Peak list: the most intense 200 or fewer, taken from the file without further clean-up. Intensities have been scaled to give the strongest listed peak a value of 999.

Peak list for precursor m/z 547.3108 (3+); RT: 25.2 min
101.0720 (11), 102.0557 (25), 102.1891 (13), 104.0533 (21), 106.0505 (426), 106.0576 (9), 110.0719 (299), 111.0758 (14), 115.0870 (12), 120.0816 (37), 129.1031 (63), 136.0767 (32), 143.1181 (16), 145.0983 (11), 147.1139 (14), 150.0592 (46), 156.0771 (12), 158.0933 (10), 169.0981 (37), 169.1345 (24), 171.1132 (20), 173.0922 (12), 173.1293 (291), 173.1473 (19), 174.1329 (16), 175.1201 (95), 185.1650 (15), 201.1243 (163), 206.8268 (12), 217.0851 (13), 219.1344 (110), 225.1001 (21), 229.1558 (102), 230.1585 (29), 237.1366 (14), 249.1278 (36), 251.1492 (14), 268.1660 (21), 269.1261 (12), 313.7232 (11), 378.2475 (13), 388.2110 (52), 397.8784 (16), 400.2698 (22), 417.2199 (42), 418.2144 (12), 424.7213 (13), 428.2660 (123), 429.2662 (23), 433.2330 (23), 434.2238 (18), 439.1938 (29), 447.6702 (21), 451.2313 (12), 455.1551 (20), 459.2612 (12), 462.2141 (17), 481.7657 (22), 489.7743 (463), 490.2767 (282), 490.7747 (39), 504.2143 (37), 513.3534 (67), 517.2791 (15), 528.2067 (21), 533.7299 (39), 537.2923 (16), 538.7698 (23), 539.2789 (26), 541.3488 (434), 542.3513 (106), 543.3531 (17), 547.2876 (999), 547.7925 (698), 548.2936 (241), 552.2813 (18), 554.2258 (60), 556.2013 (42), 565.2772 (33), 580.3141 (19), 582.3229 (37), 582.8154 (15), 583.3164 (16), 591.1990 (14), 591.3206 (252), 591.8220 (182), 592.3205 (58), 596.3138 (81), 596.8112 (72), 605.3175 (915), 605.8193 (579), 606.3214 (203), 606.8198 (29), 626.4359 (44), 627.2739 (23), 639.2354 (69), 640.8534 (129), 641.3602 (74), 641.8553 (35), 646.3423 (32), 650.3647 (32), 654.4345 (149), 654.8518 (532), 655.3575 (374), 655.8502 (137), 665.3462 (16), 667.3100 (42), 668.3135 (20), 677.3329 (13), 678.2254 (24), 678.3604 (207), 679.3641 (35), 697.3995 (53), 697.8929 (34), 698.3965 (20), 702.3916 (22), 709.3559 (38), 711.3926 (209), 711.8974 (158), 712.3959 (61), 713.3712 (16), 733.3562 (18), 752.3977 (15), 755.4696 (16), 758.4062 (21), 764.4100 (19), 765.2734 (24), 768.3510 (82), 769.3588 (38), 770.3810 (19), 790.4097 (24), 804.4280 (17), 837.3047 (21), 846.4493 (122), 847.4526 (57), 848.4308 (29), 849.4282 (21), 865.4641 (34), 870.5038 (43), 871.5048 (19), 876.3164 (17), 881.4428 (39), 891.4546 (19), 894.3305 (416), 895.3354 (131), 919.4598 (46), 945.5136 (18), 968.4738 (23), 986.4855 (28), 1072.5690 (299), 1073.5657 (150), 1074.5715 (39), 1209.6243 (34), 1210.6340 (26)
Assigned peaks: {"106.0505": "y(1)", "110.0719": "immonium H", "111.0758": "immonium H 13C", "143.1181": "int. AV-CO", "171.1132": "int. AV", "201.1243": "y(2)-H2O", "217.0851": "int. TD", "219.1344": "y(2)", "237.1366": "int. HV", "378.2475": "b(7)^2", "400.2698": "a(4)", "428.2660": "b(4)", "429.2662": "b(4) 13C", "439.1938": "int. SDHV", "455.1551": "int. DSDH", "513.3534": "a(5)", "541.3488": "b(5)", "542.3513": "b(5) 13C", "543.3531": "b(5) 13C2", "596.3138": "b(11)-H2O^2", "596.8112": "b(11)-H2O^2 13C", "605.3175": "b(11)^2", "605.8193": "b(11)^2 13C", "606.3214": "b(11)^2 13C2", "606.8198": "b(11)^2 13C3", "626.4359": "a(6)", "646.3423": "b(12)-NH3^2", "654.4345": "b(6)", "654.8518": "b(12)^2", "655.3575": "b(12)^2 13C", "702.3916": "b(13)-H2O^2", "711.3926": "b(13)^2", "711.8974": "b(13)^2 13C", "712.3959": "b(13)^2 13C2", "752.3977": "y(7)-H2O", "755.4696": "b(7)", "870.5038": "b(8)", "871.5048": "b(8) 13C", "968.4738": "y(9)-H2O", "986.4855": "y(9)", "1072.5690": "b(10)", "1073.5657": "b(10) 13C", "1074.5715": "b(10) 13C2", "1209.6243": "b(11)", "1210.6340": "b(11) 13C"}
Best hit: TRAVIITDSDHVILS - 99%
Precursor error: +10.0 ppm
Bond coverage: 10 of 14
Measured neutral mass: 1638.911 Da
Termini: one end was not made by the enzyme

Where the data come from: The origin of the sample is Desulfofundulus sp. TPOSR. Experimental condition: strain: TPOSR (DSM 110707); genome: GCF_011393055.1; material: cells; treatment: methanol (20 mM) as electron donor; time: mid-exponential phase. The proteins were cleaved with trypsin. Instrument: Orbitrap Exploris 480; fragmentation: HCD.